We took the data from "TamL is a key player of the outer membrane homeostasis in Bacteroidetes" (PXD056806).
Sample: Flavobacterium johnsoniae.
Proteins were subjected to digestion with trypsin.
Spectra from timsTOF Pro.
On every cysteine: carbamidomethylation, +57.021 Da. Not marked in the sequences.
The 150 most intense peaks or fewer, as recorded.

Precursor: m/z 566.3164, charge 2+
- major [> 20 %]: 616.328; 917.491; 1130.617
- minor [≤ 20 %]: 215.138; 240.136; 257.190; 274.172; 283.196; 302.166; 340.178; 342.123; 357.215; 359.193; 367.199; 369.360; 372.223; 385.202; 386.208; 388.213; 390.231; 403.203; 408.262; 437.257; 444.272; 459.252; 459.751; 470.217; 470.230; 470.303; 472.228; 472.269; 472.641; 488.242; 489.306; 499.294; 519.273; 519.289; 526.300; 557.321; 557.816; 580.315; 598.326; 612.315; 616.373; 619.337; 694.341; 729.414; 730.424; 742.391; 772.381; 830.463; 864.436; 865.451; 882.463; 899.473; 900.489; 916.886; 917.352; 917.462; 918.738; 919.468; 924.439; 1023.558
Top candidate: TISTLPEDKK - 0.99
Formula: C49H86N12O18; Calculated mass: 1130.6183 Da; Mass error: -0.1 ppm; Explained intensity: 60%; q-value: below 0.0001; Protein's organism: Flavobacterium johnsoniae; Neutral mass: 1130.618 Da; Stretches of unproven order: T1-I2, D8-K10
Fragment matches: 390.23 = y3, 519.27 = y4, 616.33 = y5, 729.41 = y6, 830.46 = y7, 917.49 = y8, 459.25 = y8++, 215.14 = b2, 302.17 = b3, 742.39 = b7, 372.22 = y3-H2O, 598.33 = y5-H2O, 899.47 = y8-H2O, 385.20 = b4-H2O, 274.17 = a3, 557.32 = prec-H2O++, 386.21 = b4-H2O M+1, 459.75 = y8++ M+1